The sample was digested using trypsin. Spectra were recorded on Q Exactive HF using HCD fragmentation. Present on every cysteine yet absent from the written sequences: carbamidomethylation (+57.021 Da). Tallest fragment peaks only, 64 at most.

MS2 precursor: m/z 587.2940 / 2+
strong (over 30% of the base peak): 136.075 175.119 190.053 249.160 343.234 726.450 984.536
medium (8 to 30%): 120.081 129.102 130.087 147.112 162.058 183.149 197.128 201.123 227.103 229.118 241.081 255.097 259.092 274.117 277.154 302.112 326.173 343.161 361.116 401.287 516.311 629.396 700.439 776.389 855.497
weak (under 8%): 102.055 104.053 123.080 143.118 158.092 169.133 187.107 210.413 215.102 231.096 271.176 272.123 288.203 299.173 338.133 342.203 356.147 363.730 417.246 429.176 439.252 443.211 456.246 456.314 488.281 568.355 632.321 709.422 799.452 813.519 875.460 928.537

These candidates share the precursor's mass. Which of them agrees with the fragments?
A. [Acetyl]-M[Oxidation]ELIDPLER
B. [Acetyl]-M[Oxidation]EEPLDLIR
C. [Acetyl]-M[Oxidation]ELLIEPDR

B. Matches among the b and y ions: 5 for A, 10 for B and 4 for C.

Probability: 0.99
Marked peaks: 175.12: y1 | 288.20: y2 | 401.29: y3 | 516.31: y4 | 629.40: y5 | 726.45: y6 | 363.73: y6++ | 855.50: y7 | 984.54: y8 | 190.05: b1 | 158.09: y1-NH3 | 271.18: y2-NH3 | 709.42: y6-NH3 | 255.10: b2-CH4SO | 162.06: a1 | 201.12: internal LD-CO | 227.10: internal EP | 229.12: internal LD | 231.10: internal EE-CO | 241.08: internal EE-H2O | 259.09: internal EE | 326.17: internal PLD | 338.13: internal EEP-H2O | 342.20: internal LDL | 356.15: internal EEP | 439.25: internal PLDL | 102.06: imm. E | 104.05: imm. M